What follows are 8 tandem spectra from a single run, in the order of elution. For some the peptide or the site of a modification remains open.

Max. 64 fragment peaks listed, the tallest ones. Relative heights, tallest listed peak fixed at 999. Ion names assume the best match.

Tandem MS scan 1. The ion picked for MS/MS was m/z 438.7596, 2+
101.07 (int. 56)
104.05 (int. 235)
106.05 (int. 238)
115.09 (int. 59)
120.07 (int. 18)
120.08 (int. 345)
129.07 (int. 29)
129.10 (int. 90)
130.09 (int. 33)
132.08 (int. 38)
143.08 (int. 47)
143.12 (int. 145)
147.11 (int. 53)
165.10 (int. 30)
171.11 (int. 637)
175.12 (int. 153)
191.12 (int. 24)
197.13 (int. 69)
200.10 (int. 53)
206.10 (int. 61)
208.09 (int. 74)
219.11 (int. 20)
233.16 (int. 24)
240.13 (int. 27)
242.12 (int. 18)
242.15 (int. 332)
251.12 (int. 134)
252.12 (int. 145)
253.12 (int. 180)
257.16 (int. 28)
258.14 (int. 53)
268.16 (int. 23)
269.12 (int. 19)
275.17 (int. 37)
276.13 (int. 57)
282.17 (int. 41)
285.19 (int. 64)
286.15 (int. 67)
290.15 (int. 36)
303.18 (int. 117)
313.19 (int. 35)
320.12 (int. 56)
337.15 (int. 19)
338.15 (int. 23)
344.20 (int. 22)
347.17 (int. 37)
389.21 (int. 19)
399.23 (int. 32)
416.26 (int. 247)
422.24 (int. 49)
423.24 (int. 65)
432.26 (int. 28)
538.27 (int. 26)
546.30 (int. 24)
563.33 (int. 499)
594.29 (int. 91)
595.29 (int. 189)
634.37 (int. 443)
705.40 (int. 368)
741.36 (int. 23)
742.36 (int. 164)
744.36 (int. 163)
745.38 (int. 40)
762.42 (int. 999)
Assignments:
mz,ion
175.12,y1 +R
303.18,y2 +Q
416.26,y3 +I
563.33,y4 +F
282.17,y4 2+
634.37,y5 +A
705.40,y6 +A
762.42,y7 +G
171.11,b2 +LG
242.15,b3 +A
313.19,b4 +A
286.15,y2-NH3
399.23,y3-NH3
546.30,y4-NH3
143.12,a2
285.19,a4
115.09,internal-AA-CO
129.07,internal-GA
143.08,internal-AA
191.12,internal-AF-CO
200.10,internal-GAA
219.11,internal-AF
290.15,internal-AAF
347.17,internal-GAAF
101.07,Imm-Q
120.08,Imm-F
Peptide matches: {"LGAAFIQR picked at isotope +1": "high, 99%"}
Chemical formula: C40H66N12O10

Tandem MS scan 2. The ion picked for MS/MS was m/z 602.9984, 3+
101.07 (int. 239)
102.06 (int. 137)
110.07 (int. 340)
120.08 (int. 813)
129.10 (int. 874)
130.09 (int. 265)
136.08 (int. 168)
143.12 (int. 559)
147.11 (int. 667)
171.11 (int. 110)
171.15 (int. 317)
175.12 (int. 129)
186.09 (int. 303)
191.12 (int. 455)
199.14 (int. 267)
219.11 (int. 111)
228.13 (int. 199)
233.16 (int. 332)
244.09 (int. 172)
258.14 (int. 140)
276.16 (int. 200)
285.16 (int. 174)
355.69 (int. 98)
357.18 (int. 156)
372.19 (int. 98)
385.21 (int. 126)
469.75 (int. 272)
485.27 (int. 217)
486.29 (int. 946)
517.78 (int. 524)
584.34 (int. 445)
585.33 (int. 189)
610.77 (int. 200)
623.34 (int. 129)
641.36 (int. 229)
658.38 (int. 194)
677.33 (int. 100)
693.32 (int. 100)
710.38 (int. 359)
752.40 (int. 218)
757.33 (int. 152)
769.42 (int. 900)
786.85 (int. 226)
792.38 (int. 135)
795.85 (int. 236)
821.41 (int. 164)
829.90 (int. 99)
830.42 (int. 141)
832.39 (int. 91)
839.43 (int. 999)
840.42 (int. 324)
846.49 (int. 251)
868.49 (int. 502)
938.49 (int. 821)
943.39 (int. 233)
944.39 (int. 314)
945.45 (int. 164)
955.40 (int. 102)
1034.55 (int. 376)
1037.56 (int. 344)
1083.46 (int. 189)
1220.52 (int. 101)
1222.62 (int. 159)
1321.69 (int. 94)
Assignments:
mz,ion
147.11,y1 +K
276.16,y2 +E
486.29,y4 +PL
623.34,y5 +H
710.38,y6 +S
355.69,y6 2+
839.43,y7 +E
938.49,y8 +V
469.75,y8 2+
1037.56,y9 +V
372.19,b3 +KNE
485.27,b4 +I
584.34,b5 +V
641.36,b6 +G
769.42,b7 +Q
385.21,b7 2+
868.49,b8 +V
129.10,y1-H2O
130.09,y1-NH3
258.14,y2-H2O
821.41,y7-H2O
752.40,b7-NH3
171.15,internal-VV-CO
186.09,internal-GQ
199.14,internal-VV
228.13,internal-QV
244.09,internal-NE
285.16,internal-VGQ
357.18,internal-NEI
101.07,Imm-Q
102.06,Imm-E
110.07,Imm-H
Peptide matches: {"KNEIVGQVVESHPLEK picked at isotope +1": "high, 99%"}
Chemical formula: C79H132N22O26 | Protein match: Uncharacterized protein (AXG93_2265s1120, A0A176WDM4)

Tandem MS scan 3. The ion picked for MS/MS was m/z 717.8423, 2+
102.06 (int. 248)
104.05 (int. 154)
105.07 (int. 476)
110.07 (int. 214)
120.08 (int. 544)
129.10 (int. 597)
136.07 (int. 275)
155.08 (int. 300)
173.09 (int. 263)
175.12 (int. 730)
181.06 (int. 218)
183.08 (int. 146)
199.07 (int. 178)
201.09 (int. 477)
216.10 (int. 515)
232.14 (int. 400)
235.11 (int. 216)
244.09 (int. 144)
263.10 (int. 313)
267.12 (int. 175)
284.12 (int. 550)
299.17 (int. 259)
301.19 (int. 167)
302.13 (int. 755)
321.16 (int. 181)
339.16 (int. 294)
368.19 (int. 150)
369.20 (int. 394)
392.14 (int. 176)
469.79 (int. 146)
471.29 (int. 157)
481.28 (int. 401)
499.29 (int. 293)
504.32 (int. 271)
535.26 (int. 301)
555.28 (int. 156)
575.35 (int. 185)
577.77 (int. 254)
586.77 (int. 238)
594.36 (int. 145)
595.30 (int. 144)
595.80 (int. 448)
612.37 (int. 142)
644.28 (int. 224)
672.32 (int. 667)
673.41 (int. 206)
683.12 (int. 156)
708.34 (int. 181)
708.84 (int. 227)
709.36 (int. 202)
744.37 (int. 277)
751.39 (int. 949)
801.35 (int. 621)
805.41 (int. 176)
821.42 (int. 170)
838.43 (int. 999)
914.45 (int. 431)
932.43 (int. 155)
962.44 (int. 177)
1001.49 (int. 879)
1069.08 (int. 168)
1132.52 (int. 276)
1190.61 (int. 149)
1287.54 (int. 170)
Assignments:
mz,ion
175.12,y1 +R
232.14,y2 +G
369.20,y3 +H
555.28,y4 +W
751.39,y6 +PV
838.43,y7 +S
1001.49,y8 +Y
1132.52,y9 +M
201.09,b2 +EA
302.13,b3 +T
821.42,y7-NH3
183.08,b2-H2O
284.12,b3-H2O
102.06,a1
173.09,a2
104.05,Imm-M
110.07,Imm-H
136.07,Imm-Y
Peptide matches: {"EATMYSPVWHGR picked at isotope +1": "fairly high, 90%"}
Chemical formula: C64H92N18O18S | Protein match: glutamate synthase (ferredoxin) (AXG93_3217s1470, A0A176VWF3)

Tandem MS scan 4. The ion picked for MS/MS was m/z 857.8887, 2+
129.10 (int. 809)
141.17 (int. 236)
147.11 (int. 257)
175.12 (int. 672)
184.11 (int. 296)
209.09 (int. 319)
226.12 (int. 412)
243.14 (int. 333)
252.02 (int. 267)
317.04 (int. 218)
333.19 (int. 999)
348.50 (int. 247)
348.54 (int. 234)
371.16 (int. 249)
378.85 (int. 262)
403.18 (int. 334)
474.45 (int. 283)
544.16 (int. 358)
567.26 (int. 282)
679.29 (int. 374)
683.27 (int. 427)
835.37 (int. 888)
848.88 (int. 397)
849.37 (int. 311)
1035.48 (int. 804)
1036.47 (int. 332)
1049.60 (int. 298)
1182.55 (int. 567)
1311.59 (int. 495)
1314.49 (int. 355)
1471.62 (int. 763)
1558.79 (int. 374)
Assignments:
mz,ion
175.12,y1 +R
333.19,y3 +GT
835.37,y8
1035.48,y10 +SI
1182.55,y11 +F
1311.59,y12 +E
1471.62,y13 +C(+57.02)
243.14,b2 +NK
403.18,b3 +C(+57.02)
679.29,b5 +EF
226.12,b2-NH3
848.88,precursor-NH3 2+
Peptide matches: {"NKC(+57.02)EFSIGC(+57.02)AVDGTR picked at isotope +1": "high, 99%"}
Chemical formula: C69H112N22O25S2 | Protein match: C3H1-type domain-containing protein (AXG93_1278s1110, A0A176WS34)

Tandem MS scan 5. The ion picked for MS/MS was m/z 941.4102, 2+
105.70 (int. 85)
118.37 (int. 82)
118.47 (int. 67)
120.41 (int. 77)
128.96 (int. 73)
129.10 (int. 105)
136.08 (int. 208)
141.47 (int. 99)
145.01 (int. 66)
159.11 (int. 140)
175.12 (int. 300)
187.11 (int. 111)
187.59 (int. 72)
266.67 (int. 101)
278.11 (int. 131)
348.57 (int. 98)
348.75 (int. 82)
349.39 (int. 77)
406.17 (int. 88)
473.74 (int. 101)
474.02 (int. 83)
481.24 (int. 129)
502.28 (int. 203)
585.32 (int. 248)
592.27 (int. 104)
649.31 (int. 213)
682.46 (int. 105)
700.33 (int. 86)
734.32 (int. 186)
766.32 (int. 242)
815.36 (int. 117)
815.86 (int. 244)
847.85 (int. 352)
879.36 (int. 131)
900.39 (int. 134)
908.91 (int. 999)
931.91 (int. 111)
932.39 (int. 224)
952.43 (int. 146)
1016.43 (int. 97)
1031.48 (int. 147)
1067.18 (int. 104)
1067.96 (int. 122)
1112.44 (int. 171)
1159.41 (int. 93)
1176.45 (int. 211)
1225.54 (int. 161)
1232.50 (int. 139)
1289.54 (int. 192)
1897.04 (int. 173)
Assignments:
mz,ion
175.12,y1 +R
502.28,y4 +PMV
649.31,y5 +M(+15.99)
879.36,y7 +DD
1016.43,y8 +H
1176.45,y9 +C(+57.02)
1289.54,y10 +L
766.32,y12 2+ +NQ
847.85,y13 2+ +Y
187.11,b2 +SV
592.27,b5 +YNQ
1232.50,b10
585.32,y5-CH4SO
815.36,y7-CH4SO
952.43,y8-CH4SO
1159.41,y9-NH3
1225.54,y10-CH4SO
734.32,y12-CH4SO 2+
815.86,y13-CH4SO 2+
159.11,a2
908.91,precursor-CH4SO 2+
931.91,precursor-H2O 2+
932.39,precursor-NH3 2+
406.17,internal-YNQ
136.08,Imm-Y
Peptide matches: {"SVYNQLC(+57.02)HDDM(+15.99)PMVR picked at isotope +1": "fairly high, 95%"}
Chemical formula: C77H121N23O26S3

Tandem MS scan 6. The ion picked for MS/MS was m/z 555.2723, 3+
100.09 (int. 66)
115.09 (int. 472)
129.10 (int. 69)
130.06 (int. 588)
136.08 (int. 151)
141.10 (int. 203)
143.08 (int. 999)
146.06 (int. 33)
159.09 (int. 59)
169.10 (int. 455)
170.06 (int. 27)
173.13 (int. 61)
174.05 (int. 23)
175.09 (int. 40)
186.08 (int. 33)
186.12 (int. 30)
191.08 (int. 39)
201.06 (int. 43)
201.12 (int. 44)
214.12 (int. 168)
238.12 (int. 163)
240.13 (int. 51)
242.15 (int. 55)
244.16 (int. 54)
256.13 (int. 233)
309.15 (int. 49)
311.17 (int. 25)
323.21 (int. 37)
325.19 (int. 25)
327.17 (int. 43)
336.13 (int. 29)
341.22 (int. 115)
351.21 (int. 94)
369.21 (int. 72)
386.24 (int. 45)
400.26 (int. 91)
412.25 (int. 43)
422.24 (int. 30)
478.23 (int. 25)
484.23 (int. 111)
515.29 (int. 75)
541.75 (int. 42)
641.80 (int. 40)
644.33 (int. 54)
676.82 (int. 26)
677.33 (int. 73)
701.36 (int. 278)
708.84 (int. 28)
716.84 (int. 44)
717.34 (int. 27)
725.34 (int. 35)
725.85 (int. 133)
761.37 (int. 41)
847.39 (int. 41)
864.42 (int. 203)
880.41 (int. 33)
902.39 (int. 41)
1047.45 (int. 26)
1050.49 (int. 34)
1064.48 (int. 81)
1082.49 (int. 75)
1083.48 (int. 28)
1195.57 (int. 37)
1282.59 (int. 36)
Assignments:
mz,ion
244.16,y2 +PK
400.26,y3 +R
515.29,y4 +D
644.33,y5 +E
701.36,y6 +G
864.42,y7 +Y
1082.49,y8 +W(+31.99)
541.75,y8 2+
1195.57,y9 +I
1282.59,y10 +S
641.80,y10 2+
677.33,y11 2+ +A
725.85,y12 2+ +P
484.23,y12 3+
761.37,y13 2+ +A
143.08,b2 +AA
214.12,b3 +A
311.17,b4 +P
129.10,y1-H2O
847.39,y7-NH3
1064.48,y8-H2O
716.84,y12-H2O 2+
717.34,y12-NH3 2+
115.09,a2
186.12,a3
141.10,internal-AP-CO
169.10,internal-AP
173.13,internal-SI-CO
201.12,internal-SI
238.12,internal-PAS-H2O
240.13,internal-AAP
256.13,internal-PAS
327.17,internal-APAS
369.21,internal-PASI
136.08,Imm-Y
159.09,Imm-W
Peptide matches: {"AAAPASIW(+31.99)YGEDRPK": "fairly high, 90%"}
Chemical formula: C74H110N20O24 | Precursor error: -3.1 ppm | Protein match: Chlorophyll a-b binding protein, chloroplastic (AXG93_3698s1160, A0A176VXF1)

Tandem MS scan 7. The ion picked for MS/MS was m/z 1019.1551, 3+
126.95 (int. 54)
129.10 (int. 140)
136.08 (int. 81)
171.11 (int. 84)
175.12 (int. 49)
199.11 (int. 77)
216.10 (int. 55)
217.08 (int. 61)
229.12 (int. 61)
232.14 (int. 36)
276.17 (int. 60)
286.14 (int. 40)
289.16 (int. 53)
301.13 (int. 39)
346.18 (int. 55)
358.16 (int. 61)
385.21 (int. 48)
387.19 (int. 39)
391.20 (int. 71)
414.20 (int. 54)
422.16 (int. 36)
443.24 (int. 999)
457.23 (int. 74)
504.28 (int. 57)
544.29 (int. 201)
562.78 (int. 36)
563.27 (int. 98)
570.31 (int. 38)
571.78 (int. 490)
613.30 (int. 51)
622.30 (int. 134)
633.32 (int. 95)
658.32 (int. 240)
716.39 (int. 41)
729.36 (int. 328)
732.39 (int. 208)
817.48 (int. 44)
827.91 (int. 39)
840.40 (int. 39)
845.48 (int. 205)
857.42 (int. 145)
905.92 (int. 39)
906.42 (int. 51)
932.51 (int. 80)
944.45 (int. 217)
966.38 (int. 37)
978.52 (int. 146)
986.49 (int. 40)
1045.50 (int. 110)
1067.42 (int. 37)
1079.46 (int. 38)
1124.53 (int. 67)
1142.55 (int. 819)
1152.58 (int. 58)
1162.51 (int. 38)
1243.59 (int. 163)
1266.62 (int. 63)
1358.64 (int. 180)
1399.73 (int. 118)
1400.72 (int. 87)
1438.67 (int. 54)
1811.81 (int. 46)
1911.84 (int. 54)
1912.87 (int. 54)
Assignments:
mz,ion
175.12,y1 +R
232.14,y2 +G
289.16,y3 +G
346.18,y4 +G
443.24,y5 +P
544.29,y6 +T
658.32,y7 +N
729.36,y8 +A
857.42,y9 +Q
944.45,y10 +S
1045.50,y11 +T
1142.55,y12 +P
571.78,y12 2+
1243.59,y13 +T
622.30,y13 2+
1358.64,y14 +D
276.17,b2 +FK
391.20,b3 +D
504.28,b4 +I
633.32,b5 +E
732.39,b6 +V
845.48,b7 +L
932.51,b8 +S
1152.58,b10 +GY
1266.62,b11 +N
1438.67,b13 +GD
905.92,b17 2+
840.40,y9-NH3
1124.53,y12-H2O
562.78,y12-H2O 2+
563.27,y12-NH3 2+
613.30,y13-H2O 2+
817.48,a7
171.11,internal-GL
199.11,internal-TP
216.10,internal-SQ
217.08,internal-DT
229.12,internal-DI
286.14,internal-GLD
358.16,internal-DIE
387.19,internal-GLDT
422.16,internal-SGYN
457.23,internal-DIEV
136.08,Imm-Y
906.42,b17 2+ iso1
Peptide matches: {"FKDIEVLSGYNGDSGLDTPTSQANTPGGGR picked at isotope +2": "fairly high, 90%", "FKDIEVLSGYN(+0.98)GDSGLDTPTSQANTPGGGR picked at isotope +1": "very low, 5%"}
A deamidated peptide is hard to tell from a heavier isotope of the unmodified one.
Chemical formula: C129H201N37O49 | Protein match: Uncharacterized protein (AXG93_4751s1330, A0A176VHF4)

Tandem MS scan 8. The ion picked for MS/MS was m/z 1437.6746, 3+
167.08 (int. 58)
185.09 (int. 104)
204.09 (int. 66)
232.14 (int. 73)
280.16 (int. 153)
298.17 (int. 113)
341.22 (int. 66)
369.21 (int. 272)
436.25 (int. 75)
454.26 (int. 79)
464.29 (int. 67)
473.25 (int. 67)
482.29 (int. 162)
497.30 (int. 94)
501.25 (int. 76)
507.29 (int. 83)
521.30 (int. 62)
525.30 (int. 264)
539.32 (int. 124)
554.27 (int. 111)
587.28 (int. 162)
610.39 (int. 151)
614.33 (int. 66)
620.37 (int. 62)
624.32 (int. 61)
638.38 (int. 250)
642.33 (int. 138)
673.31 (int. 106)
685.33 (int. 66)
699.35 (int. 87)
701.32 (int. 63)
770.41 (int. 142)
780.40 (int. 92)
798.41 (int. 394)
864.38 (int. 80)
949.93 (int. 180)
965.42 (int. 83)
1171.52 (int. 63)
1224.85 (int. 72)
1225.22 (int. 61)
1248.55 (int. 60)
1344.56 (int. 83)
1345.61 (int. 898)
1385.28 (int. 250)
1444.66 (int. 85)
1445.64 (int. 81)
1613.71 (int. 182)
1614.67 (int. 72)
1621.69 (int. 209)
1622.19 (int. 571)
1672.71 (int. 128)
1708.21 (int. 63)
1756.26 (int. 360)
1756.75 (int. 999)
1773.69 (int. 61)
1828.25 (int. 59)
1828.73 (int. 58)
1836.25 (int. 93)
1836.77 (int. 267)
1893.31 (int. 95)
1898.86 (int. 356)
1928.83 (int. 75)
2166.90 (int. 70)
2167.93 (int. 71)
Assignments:
mz,ion
232.14,y2 +GR
587.28,y5 +PEE
701.32,y6 +N
864.38,y7 +Y
965.42,y8 +T
1248.55,y10 +PW
1345.61,y11 +P
673.31,y11 2+
1444.66,y12 +V
1898.86,y16
949.93,y16 2+
1622.19,y28 2+
1672.71,y29 2+ +T
1756.75,y31 2+ +PA
1836.77,y32 2+ +C(+57.02)
1893.31,y33 2+ +L
1928.83,y34 2+ +A
454.26,b5
525.30,b6 +A
638.38,b7 +L
798.41,b8 +C(+57.02)
1613.71,y28-NH3 2+
1828.25,y32-NH3 2+
436.25,b5-H2O
507.29,b6-H2O
620.37,b7-H2O
780.40,b8-H2O
497.30,a6
610.39,a7
770.41,a8
167.08,internal-PS-H2O
185.09,internal-PS
280.16,internal-PSL-H2O
298.17,internal-PSL
369.21,internal-PSLA
482.29,internal-PSLAL
554.27,internal-PGHYV
Peptide matches: {"GVPSLALC(+57.02)PATPN(+0.98)C(+57.02)ISTAEEINDPGHYVPPWTYNPEEGR picked at isotope +1": "low, 50%", "GVPSLALC(+57.02)PATPNC(+57.02)ISTAEEIN(+0.98)DPGHYVPPWTYNPEEGR picked at isotope +1": "very low, 35%", "GVPSLALC(+57.02)PATPNC(+57.02)ISTAEEINDPGHYVPPWTYNPEEGR picked at isotope +2": "very low, 5%"}
A deamidated peptide is hard to tell from a heavier isotope of the unmodified one.

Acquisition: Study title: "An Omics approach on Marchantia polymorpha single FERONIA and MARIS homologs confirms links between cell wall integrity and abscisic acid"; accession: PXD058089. Species: Marchantia polymorpha. Sample conditions: run type: fraction series; material: thallus with rhizoids; pooled conditions: Tak-1, Tak-2, Mpfer-1, Mpmri-1; extract: strong cation exchange fractionation; fraction: SCX fraction 8. The digesting enzyme was trypsin. The mass spectrometer used was Q Exactive Plus, with HCD as the fragmentation method.